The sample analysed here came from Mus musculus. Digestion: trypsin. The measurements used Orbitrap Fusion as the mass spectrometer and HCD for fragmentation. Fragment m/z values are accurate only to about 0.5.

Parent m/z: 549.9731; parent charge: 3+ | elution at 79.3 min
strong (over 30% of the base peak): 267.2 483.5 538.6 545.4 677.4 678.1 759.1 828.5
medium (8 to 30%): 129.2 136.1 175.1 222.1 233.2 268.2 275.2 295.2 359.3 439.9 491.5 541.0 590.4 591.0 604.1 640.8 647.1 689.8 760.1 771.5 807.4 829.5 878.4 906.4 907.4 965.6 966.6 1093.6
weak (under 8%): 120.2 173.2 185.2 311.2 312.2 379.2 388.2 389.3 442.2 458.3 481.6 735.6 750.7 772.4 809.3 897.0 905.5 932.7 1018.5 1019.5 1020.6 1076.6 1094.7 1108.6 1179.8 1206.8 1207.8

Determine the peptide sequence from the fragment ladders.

Precursor (3+) at m/z 549.9731: neutral mass 1646.897 Da.

y ladder, read from the C-terminal end, beginning with water plus a proton (19.018):
y1 175.1: +156.1 = R
y3 359.3: +184.2 = possibly A + L/I, or P + S
y4 458.3: +99.0 = V
y5 545.4: +87.1 = S
y7 771.5: +226.1 = possibly E + P, or L/I + L/I
y8 828.5: +57.0 = G
y9 965.6: +137.1 = H
y10 1093.6: +128.0 = K/Q
y11 1206.8: +113.2 = L/I
Remaining mass between the last y ion and MH+: 441.1 = a gap that this step does not resolve

Beginning at a proton (1.007), read the b ions from the N-terminus:
b2 295.2: +294.2 = possibly F + F, or F + M(+15.99), or M + Y, or M(+15.99) + M(+15.99)
b3 442.2: +147.0 = F

Partial sequence: [gap 294.2]FL(K/Q)HG[gap 226.1]SV[gap 184.2]R. Leu and Ile weigh the same, so both are written L.

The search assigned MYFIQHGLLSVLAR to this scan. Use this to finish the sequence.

- MY: calculated 294.104, observed 294.2
- LL: calculated 226.168, observed 226.1
- LA: calculated 184.121, observed 184.2
Total: 1646.897 Da calculated, 1646.897 Da from the precursor.

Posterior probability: 99%
Annotation: 175.1 = y1, 359.3 = y3, 458.3 = y4, 545.4 = y5, 771.5 = y7, 828.5 = y8, 965.6 = y9, 483.5 = y9++, 1093.6 = y10, 1206.8 = y11, 604.1 = y11++, 677.4 = y12++, 759.1 = y13++, 295.2 = b2, 442.2 = b3, 1076.6 = y10-NH3, 538.6 = y10-H2O++, 267.2 = a2, 120.2 = imm F, 136.1 = imm Y, 772.4 = y7 isotope, 829.5 = y8 isotope, 966.6 = y9 isotope, 1094.7 = y10 isotope